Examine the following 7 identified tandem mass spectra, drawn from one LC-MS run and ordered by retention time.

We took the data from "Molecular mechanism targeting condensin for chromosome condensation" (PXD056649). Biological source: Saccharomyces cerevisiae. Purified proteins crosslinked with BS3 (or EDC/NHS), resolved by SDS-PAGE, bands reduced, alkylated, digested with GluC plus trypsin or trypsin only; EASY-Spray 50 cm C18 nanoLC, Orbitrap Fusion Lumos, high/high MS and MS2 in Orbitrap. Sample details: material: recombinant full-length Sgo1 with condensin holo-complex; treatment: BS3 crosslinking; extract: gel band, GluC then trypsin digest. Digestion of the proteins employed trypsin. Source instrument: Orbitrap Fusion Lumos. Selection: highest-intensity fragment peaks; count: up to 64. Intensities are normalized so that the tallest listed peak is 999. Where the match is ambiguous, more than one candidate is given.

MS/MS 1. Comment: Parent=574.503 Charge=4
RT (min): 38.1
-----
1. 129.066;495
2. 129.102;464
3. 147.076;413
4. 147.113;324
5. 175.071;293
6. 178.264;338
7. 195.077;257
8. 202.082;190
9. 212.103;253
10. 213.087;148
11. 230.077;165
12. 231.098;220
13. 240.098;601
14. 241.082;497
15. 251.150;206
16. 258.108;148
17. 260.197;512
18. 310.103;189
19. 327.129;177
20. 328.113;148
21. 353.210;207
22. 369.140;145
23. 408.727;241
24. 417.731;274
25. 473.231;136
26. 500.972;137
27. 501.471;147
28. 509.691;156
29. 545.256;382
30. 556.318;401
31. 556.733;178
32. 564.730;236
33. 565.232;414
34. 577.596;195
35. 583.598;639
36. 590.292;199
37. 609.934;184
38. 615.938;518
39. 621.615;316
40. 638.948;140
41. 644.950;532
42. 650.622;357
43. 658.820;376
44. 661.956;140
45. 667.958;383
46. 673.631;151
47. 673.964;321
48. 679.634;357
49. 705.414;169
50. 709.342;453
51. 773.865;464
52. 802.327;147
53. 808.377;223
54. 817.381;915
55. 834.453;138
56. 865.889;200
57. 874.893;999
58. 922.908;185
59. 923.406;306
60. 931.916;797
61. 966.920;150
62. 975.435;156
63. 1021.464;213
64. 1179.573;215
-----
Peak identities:
y1-H2O	129.102
int SS-CO	147.076
y1	147.113
int SS	175.071
int SN	202.082
int ET-H2O	213.087
int ND	230.077
int ET	231.098
b2-H2O	240.098
b2-NH3	241.082
b2	258.108
y2	260.197
b3-H2O	327.129
b3-NH3	328.113
y6²⁺	353.210
y7-H2O²⁺	408.727
y7²⁺	417.731
y12³⁺	473.231
y14³⁺	545.256
y15³⁺	583.598
y10²⁺	590.292
y16³⁺	621.615
y17³⁺	650.622
y11²⁺	658.820
y18³⁺	679.634
y6	705.414
y12²⁺	709.342
y13²⁺	773.865
y14-H2O²⁺	808.377
y14²⁺	817.381
y7	834.453
y15-H2O²⁺	865.889
y15²⁺	874.893
y16-H2O²⁺	922.908
y16-NH3²⁺	923.406
y16²⁺	931.916
y17-NH3²⁺	966.920
y17²⁺	975.435
y10	1179.573
Suggested sequence: EQSSNDSETHTEDESTKELK picked at isotope +1
P(correct): 0.99
Chemical formula: C90H144N26O44
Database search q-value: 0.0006
Protein match: Condensin complex subunit 2 (BRN1, P38170)
Measured neutral mass: 2293.983 Da (M+1 peak)
Order not shown by the fragments: E1-Q2, T11-D13, S15-E18

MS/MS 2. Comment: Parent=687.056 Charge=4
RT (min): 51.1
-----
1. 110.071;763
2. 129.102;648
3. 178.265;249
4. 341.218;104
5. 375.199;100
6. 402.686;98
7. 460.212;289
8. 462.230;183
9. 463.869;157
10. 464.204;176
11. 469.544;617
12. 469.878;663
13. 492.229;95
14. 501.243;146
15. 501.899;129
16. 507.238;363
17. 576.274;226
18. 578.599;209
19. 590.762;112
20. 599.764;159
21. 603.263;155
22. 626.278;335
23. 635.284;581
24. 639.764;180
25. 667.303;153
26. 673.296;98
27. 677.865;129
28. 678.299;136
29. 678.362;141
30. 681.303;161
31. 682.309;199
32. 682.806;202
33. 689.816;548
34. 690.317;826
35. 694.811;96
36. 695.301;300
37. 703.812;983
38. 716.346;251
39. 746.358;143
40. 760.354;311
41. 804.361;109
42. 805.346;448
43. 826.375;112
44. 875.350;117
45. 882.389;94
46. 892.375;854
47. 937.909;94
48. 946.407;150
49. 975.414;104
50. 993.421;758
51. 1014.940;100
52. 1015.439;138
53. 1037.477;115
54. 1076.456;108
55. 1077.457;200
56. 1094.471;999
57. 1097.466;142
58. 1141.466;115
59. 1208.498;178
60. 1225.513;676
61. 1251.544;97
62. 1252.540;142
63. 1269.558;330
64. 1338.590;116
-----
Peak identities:
imm. H	110.071
y1-H2O	129.102
y3	375.199
y4	462.230
b12³⁺	469.544
b12³⁺ 13C	469.878
b13³⁺	507.238
y5	576.274
b10-H2O²⁺	590.762
b10²⁺	599.764
b5	603.263
b11-H2O²⁺	626.278
b11²⁺	635.284
y6-NH3	673.296
p-H2O⁴⁺	682.309
y6	690.317
b12-H2O²⁺	694.811
b12-NH3²⁺	695.301
b12²⁺	703.812
b6	716.346
b13²⁺	760.354
y7	805.346
y8-NH3	875.350
y8	892.375
y17²⁺	946.407
y9-H2O	975.414
y9	993.421
y18²⁺	1014.940
y18²⁺ 13C	1015.439
y10-H2O	1076.456
y10-H2O 13C	1077.457
y10	1094.471
b9	1097.466
y11	1225.513
b11-H2O	1251.544
b11-NH3	1252.540
b11	1269.558
y12	1338.590
Suggested sequence: KTEDEIHEDTAHLMTTSN(+0.98)NNSNNK picked at isotope +1
P(correct): 0.85
Alternative assignments: anything else, probability 0.15
Chemical formula: C109H174N34O47S
Protein match: Shugoshin (SGO1, Q08490)
Measured neutral mass: 2744.195 Da (M+1 peak)
Order not shown by the fragments: K1-E5, E8-D9, N22-K24

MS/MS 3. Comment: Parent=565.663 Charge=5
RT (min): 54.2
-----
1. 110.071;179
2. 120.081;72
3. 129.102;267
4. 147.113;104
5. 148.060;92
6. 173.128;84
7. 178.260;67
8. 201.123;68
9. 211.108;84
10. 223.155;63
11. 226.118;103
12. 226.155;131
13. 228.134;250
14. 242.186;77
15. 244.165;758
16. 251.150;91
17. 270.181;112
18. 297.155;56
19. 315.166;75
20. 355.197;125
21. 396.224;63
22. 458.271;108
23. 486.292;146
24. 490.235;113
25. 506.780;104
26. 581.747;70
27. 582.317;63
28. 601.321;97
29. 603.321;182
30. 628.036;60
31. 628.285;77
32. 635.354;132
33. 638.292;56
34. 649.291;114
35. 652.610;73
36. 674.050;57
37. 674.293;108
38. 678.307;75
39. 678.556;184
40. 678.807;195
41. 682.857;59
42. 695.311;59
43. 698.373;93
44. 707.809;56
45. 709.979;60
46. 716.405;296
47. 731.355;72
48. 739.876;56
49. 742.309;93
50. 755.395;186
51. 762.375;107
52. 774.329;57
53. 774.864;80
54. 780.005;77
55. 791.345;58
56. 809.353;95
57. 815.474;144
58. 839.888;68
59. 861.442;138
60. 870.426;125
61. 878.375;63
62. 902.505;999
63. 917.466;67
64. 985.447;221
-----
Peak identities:
imm. H	110.071
imm. F	120.081
y1-H2O	129.102
y1	147.113
a2	173.128
b2	201.123
y2-H2O	226.155
y2	244.165
b3-H2O	297.155
b3	315.166
y3-H2O	355.197
y4	486.292
y5	601.321
b11²⁺	638.292
b6	695.311
y6	698.373
y13²⁺	731.355
y7	755.395
y14²⁺	774.864
b21³⁺	780.005
b7	809.353
y8	870.426
y9	985.447
Suggested sequence: LSNHENNLSHESSFNKDDGPDLEPK picked at isotope +1
P(correct): 0.99
Chemical formula: C118H179N35O46
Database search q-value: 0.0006
Protein match: Shugoshin (SGO1, Q08490)
Measured neutral mass: 2823.279 Da (M+1 peak)
Order not shown by the fragments: L1-S2, H4-N6, L8-E11, S13-K16, L22-E23

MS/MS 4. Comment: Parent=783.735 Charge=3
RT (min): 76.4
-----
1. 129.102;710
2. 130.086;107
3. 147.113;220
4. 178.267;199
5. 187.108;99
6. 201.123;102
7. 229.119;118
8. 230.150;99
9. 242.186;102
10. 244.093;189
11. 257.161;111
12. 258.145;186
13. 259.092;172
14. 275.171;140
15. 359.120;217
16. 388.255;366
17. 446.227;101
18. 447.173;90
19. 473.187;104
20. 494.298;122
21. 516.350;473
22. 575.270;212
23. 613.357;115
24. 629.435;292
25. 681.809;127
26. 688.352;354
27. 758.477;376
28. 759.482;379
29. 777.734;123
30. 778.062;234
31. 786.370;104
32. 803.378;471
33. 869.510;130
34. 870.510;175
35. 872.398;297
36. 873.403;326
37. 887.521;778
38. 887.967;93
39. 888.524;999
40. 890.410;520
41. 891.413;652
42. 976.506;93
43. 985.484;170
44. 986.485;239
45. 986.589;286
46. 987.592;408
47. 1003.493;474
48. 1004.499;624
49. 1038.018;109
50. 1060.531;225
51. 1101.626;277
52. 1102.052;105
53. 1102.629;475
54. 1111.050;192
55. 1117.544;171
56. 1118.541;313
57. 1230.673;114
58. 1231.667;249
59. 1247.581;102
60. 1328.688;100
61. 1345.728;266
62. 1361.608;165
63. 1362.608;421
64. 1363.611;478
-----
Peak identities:
y1-H2O	129.102
y1-NH3	130.086
y1	147.113
int SL	201.123
int ID	229.119
b2	230.150
int IK	242.186
int NE	244.093
y2-H2O	257.161
y2-NH3	258.145
int EE	259.092
y2	275.171
int NED	359.120
y3	388.255
b4	446.227
int TSEE	447.173
int EDVE	473.187
y4	516.350
b5	575.270
y5	629.435
b6	688.352
y6	758.477
y6 13C	759.482
b7	803.378
y7-H2O	869.510
y7-H2O 13C	870.510
b8-H2O	872.398
b8-H2O 13C	873.403
y7	887.521
y7 13C	888.524
b8	890.410
b8 13C	891.413
b9-H2O	985.484
b9-H2O 13C	986.485
y8	986.589
y8 13C	987.592
b9	1003.493
b9 13C	1004.499
y9	1101.626
y9 13C	1102.629
b10	1117.544
b10 13C	1118.541
b12	1361.608
b12 13C	1362.608
b12 13C2	1363.611
Suggested sequence: KTSEEIDSLNEDVEEIKLQK picked at isotope +2
P(correct): 0.99
Chemical formula: C99H167N25O40
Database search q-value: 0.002
Protein match: Structural maintenance of chromosomes protein 2 (SMC2, P38989)
Measured neutral mass: 2348.183 Da (M+2 peak)
Order not shown by the fragments: K1-T2, S3-E4

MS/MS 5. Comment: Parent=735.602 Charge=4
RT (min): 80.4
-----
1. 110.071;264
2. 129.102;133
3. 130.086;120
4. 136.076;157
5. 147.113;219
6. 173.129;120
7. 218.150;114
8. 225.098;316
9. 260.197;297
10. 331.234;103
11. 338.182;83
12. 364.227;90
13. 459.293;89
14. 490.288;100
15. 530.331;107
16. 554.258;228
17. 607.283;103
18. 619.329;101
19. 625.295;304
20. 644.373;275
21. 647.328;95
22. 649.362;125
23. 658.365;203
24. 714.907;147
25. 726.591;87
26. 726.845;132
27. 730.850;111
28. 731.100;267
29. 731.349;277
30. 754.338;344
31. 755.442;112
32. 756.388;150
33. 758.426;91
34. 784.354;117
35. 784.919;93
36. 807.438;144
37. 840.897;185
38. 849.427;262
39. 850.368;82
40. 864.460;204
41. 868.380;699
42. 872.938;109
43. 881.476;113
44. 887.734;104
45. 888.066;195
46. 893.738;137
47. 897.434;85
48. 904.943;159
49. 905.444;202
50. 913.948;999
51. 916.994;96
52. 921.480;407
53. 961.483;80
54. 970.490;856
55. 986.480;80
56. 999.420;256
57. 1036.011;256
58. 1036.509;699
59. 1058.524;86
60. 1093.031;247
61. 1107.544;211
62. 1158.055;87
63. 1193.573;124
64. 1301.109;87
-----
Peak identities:
imm. H	110.071
y1-H2O	129.102
y1-NH3	130.086
y1	147.113
b2	225.098
y2	260.197
b3	338.182
y4	490.288
b5	554.258
b6-H2O	607.283
y5	619.329
b6	625.295
y16³⁺	647.328
p-H2O⁴⁺	730.850
p-NH3⁴⁺	731.100
p-NH3⁴⁺ 13C	731.349
b7	754.338
y6	756.388
y14²⁺	849.427
b8-H2O	850.368
b8	868.380
b23³⁺	893.738
y15-H2O²⁺	904.943
y23³⁺	905.444
y15²⁺	913.948
y16-H2O²⁺	961.483
y16²⁺	970.490
y8	986.480
b9	999.420
y17²⁺	1036.011
y17²⁺ 13C	1036.509
y18²⁺	1093.031
y22²⁺	1301.109
Suggested sequence: HSISEAENMLEELRGQQTEHETEIK picked at isotope +1
P(correct): 0.99
Chemical formula: C121H196N36O47S
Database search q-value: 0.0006
Protein match: Structural maintenance of chromosomes protein 4 (SMC4, Q12267)
Measured neutral mass: 2938.379 Da (M+1 peak)
Order not shown by the fragments: H1-S2, S4-E5, E12-Q17, T18-E19, T22-E23

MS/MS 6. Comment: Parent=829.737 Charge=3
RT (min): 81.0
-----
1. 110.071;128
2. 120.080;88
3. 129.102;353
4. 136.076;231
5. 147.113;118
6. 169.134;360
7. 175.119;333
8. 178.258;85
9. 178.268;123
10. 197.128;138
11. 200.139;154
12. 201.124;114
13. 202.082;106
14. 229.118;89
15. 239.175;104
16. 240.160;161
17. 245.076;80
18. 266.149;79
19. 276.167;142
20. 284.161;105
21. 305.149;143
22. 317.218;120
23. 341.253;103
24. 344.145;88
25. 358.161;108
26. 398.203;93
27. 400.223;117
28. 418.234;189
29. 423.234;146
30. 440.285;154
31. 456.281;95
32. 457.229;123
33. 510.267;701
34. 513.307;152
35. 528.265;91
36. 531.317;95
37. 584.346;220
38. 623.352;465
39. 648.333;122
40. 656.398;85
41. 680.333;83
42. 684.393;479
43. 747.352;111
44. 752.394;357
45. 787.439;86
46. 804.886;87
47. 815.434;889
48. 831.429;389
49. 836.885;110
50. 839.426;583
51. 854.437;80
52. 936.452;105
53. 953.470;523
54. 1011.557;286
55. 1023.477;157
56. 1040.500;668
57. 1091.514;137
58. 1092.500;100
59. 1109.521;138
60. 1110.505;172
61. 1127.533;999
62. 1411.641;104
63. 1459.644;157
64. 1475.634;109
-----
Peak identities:
imm. F	120.080
int PV-CO	169.134
y1	175.119
int PV	197.128
int IS	201.124
int SN	202.082
int ID	229.118
int DE	245.076
y2	276.167
b5-H2O²⁺	284.161
b3	341.253
int DEV	344.145
int IDE	358.161
int PVSN	398.203
y3	423.234
b4	456.281
int VIDE	457.229
y4	510.267
y5	623.352
a6	656.398
b12²⁺	680.333
b6	684.393
y6	752.394
a7	787.439
b7	815.434
y7	839.426
y8	953.470
b9	1011.557
y9-NH3	1023.477
y9	1040.500
y10-H2O	1109.521
y10-NH3	1110.505
y10	1127.533
y13-CH4SO	1411.641
y13	1475.634
Suggested sequence: KVIDEVMPVSNM(+15.99)SSNSEISFTR picked at isotope +1
P(correct): 0.85
Alternative assignments: KVIDEVM(+15.99)PVSNMSSNSEISFTR picked at isotope +1, probability 0.10
The site of the modification is ambiguous.
Chemical formula: C104H172N28O38S2
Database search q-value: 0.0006
Protein match: Shugoshin (SGO1, Q08490)
Measured neutral mass: 2486.189 Da (M+1 peak)
Order not shown by the fragments: K1-I3, E5-V6, P8-V9, S10-M12

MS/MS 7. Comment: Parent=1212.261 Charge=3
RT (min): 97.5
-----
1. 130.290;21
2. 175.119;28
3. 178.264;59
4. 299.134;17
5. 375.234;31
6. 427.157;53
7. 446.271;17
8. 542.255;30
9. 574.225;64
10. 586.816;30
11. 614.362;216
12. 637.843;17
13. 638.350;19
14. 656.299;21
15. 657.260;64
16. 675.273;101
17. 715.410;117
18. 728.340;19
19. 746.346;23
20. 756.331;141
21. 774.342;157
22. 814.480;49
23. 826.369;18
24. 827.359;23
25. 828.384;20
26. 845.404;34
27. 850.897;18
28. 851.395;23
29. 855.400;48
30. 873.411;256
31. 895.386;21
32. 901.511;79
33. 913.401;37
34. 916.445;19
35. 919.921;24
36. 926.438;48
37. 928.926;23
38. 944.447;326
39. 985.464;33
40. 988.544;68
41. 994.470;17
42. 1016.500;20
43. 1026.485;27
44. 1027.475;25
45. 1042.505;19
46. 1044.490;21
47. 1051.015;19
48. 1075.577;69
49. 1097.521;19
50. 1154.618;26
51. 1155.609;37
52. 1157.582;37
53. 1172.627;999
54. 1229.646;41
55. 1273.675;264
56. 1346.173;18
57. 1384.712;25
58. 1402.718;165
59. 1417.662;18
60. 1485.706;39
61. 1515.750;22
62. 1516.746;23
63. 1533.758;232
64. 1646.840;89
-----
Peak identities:
y1	175.119
int PSN	299.134
y3	375.234
b4	427.157
y4	446.271
int PSNSGV	542.255
b5	574.225
y12²⁺	586.816
y6	614.362
b13-H2O²⁺	656.299
b6-H2O	657.260
b6	675.273
y7	715.410
a7	746.346
b7-H2O	756.331
b7	774.342
y8	814.480
b17²⁺	850.897
b17²⁺ 13C	851.395
b8-H2O	855.400
b8	873.411
y9	901.511
b9-H2O	926.438
b19-H2O²⁺	928.926
b9	944.447
b20-H2O²⁺	985.464
y10	988.544
b20²⁺	994.470
b21-NH3²⁺	1042.505
b21²⁺	1051.015
y11	1075.577
y12-H2O	1154.618
y12-NH3	1155.609
y12	1172.627
y13	1273.675
y14-H2O	1384.712
y14	1402.718
b15	1485.706
y15-H2O	1515.750
y15-H2O 13C	1516.746
y15	1533.758
y16	1646.840
Suggested sequence: SSHDFTVVAPSNSGVNTSSLIMETPSSSVTPAASLR picked at isotope +1
P(correct): 0.99
Chemical formula: C153H249N43O57S
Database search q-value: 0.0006
Protein match: Suppressor protein MPT5 (MPT5, P39016)
Measured neutral mass: 3633.761 Da (M+1 peak)
Order not shown by the fragments: S1-D4, P10-V15, N16-T17, S18-L20, P31-A32, S34-L35